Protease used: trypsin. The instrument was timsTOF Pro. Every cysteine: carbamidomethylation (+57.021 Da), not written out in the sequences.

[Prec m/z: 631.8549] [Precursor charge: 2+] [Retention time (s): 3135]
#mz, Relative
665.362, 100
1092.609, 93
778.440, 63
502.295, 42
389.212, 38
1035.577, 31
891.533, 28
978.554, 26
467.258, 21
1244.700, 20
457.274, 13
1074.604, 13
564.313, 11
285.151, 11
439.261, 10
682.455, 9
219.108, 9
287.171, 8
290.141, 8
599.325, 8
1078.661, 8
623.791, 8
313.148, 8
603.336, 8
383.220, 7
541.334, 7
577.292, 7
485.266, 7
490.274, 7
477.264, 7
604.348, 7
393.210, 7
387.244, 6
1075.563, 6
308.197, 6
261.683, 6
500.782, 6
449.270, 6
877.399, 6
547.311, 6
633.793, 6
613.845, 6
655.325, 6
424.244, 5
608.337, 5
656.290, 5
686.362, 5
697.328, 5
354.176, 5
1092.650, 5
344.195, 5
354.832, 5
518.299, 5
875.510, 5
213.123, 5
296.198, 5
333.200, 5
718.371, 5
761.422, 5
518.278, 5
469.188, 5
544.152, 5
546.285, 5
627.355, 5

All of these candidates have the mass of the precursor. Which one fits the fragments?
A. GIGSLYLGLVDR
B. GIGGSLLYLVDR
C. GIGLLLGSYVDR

B, namely GIGGSLLYLVDR. Per candidate, the matched b and y ions number 8 for A, 14 for B and 6 for C.

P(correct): 99%
Ion assignments: 290.141 [y2], 389.212 [y3], 502.295 [y4], 665.362 [y5], 778.440 [y6], 891.533 [y7], 978.554 [y8], 1035.577 [y9], 518.299 [y9^2+], 1092.609 [y10], 603.336 [y11^2+], 285.151 [b4], 485.266 [b6], 761.422 [b8], 1074.604 [y10-H2O], 1075.563 [y10-NH3], 354.176 [b5-H2O], 467.258 [b6-H2O], 457.274 [a6], 477.264 [int SLLY]